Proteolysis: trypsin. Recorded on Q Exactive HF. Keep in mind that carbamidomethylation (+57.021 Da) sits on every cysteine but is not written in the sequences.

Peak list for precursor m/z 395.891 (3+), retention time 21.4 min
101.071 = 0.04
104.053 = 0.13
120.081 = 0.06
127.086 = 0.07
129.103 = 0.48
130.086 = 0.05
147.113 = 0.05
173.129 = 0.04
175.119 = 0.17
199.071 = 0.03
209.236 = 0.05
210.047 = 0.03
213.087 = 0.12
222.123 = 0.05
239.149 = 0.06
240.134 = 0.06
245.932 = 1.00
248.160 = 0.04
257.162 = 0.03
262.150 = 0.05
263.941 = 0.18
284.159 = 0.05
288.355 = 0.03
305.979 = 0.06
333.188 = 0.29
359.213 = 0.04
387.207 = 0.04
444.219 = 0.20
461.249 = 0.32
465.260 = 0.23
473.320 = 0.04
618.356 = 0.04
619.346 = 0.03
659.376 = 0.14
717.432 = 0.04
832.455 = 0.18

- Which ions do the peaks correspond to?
  immonium Q (101.07) | y1-H2O+ (129.10) | y1-NH3+ (130.09) | y1+ (147.11) | b2-H2O+ (239.15) | b2-NH3+ (240.13) | y2+ (248.16) | b2+ (257.16) | y6++ (359.21) | b8-NH3++ (461.25) | y8++ (465.26) | y5+ (618.36) | y6+ (717.43) | y7+ (832.46)

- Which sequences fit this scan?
  * KQPDVDRVTK [99%]

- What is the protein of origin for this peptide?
  Microtubule-actin cross-linking factor 1, isoforms 6/7 (MACF1, O94854), residues 3060 to 3069.

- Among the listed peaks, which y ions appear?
  y1, y2, y5, y6, y7 and y8.

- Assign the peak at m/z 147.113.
  The peak at m/z 147.113 is assigned to y1+, which represents the last residue (K), charge 1+.